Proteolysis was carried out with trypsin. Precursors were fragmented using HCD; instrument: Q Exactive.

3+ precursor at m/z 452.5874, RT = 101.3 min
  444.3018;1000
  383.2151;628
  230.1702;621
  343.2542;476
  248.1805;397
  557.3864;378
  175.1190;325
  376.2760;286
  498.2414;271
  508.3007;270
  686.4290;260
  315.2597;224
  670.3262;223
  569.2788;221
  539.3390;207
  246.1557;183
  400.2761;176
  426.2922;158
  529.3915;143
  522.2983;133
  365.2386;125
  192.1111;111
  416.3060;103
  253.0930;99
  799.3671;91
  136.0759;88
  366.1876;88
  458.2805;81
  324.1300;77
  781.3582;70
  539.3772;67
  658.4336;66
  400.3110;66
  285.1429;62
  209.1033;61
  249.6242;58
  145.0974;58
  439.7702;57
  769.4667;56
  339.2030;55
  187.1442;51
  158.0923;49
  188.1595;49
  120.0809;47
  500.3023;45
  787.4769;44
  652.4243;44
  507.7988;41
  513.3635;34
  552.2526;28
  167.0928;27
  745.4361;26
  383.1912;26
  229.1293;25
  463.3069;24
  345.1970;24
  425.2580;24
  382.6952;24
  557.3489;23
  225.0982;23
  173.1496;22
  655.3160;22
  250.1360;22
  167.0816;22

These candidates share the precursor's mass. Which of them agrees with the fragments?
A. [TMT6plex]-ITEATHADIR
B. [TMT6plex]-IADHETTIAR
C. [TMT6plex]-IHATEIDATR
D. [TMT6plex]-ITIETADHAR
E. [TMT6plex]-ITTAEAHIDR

D ([TMT6plex]-ITIETADHAR). How many b and y ions match? 4 for A, 3 for B, 2 for C, 15 for D and 4 for E.

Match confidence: 99%
Peak assignments: 158.0923: y(1)-NH3, 175.1190: y(1), 192.1111: y(3)++, 209.1033: int HA, 225.0982: int DH-CO, 229.1293: y(2)-NH3, 230.1702: intact tag, 246.1557: y(2), 249.6242: y(4)++, 253.0930: int DH, 285.1429: y(5)++, 315.2597: a(1), 324.1300: int ADH, 343.2542: b(1), 366.1876: y(3)-NH3, 383.2151: y(3), 416.3060: a(2), 426.2922: b(2)-H2O, 444.3018: b(2), 498.2414: y(4), 529.3915: a(3), 539.3772: b(3)-H2O, 552.2526: y(5)-NH3, 557.3864: b(3), 569.2788: y(5), 658.4336: a(4), 670.3262: y(6), 686.4290: b(4), 769.4667: b(5)-H2O, 781.3582: y(7)-H2O, 787.4769: b(5), 799.3671: y(7)